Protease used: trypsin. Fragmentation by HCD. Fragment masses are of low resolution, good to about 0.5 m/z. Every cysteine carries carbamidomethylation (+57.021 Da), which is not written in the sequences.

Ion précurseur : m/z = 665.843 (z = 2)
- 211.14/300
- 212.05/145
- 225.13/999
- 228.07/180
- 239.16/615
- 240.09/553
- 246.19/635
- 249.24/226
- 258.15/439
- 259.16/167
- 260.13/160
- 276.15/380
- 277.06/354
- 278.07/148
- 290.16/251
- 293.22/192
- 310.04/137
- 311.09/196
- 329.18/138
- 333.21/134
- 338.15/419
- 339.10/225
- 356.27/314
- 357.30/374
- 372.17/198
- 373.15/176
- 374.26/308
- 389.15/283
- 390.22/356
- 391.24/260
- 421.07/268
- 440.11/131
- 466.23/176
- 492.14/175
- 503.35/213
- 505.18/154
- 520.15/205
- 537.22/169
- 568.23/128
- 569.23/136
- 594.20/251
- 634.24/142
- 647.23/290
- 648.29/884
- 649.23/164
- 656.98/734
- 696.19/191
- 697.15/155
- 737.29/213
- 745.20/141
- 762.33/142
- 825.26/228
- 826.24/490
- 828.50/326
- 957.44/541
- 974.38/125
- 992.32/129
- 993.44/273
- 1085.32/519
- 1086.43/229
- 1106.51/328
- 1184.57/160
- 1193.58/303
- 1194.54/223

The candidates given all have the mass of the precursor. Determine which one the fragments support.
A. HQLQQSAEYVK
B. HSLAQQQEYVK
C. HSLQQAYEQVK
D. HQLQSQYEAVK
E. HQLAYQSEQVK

HSLQQAYEQVK (C). The matched b and y ions number 5 for A, 10 for B, 16 for C, 6 for D and 8 for E.

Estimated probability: 99%
Fragment ions: b2 = 225.13, y2-H2O = 228.07, y2 = 246.19, b3 = 338.15, y3-H2O = 356.27, y3 = 374.26, b4 = 466.23, y4 = 503.35, b5 = 594.20, b6-H2O = 647.23, b6-NH3 or y5-H2O = 648.29, p-H2O^2 = 656.98, y6 = 737.29, b7 = 828.50, b8 = 957.44, y8 = 993.44, y9 = 1106.51, b10 = 1184.57, y10 = 1193.58, y10 M+1 = 1194.54